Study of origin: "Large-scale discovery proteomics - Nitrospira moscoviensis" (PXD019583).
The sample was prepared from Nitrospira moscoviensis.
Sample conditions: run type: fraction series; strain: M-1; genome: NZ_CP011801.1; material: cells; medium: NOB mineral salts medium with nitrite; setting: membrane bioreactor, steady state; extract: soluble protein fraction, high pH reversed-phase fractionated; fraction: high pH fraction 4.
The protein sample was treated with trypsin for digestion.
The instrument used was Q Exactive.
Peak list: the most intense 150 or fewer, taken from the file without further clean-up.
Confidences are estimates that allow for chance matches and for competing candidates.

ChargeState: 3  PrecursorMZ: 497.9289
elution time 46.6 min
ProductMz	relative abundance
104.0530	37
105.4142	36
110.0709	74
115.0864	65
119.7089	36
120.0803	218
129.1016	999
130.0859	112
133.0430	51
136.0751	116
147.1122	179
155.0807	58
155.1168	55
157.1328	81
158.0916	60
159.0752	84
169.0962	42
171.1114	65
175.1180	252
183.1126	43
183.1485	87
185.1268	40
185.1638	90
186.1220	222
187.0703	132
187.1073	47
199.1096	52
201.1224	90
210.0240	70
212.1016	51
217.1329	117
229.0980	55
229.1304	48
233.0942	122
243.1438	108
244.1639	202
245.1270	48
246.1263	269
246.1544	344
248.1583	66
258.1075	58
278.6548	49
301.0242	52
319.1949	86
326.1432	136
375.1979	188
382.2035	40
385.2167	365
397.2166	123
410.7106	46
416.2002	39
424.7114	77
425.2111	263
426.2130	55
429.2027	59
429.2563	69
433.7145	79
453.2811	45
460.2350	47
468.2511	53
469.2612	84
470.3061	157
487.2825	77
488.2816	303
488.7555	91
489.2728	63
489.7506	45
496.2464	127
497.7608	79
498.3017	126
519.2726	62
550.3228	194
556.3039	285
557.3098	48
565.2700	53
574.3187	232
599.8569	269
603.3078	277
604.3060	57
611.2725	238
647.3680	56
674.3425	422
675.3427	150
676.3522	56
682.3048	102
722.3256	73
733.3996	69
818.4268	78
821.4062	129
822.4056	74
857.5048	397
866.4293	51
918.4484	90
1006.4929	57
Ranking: {"KSATVSPFADLEAR": 0.99}
Chemical formula: C65H106N18O22; Calculated mass: 1490.7729 Da; Precursor error: -5.4 ppm; Bond coverage: 9 of 13; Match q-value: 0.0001; Observed mass: 1490.765 Da; Residues whose order the peaks leave open: K1-V5
Marked peaks:
  175.12 y1
  246.15 y2
  375.20 y3
  488.28 y4
  603.31 y5
  674.34 y6
  821.41 y7
  918.45 y8
  487.28 b5
  574.32 b6
  818.43 b8
  158.09 y1-NH3
  229.13 y2-NH3
  199.11 b2-NH3
  556.30 b6-H2O
  278.65 b6-H2O²⁺
  120.08 F immonium
  557.31 b6-H2O+i
  604.31 y5+i
  675.34 y6+i
  676.35 y6+2i
  822.41 y7+i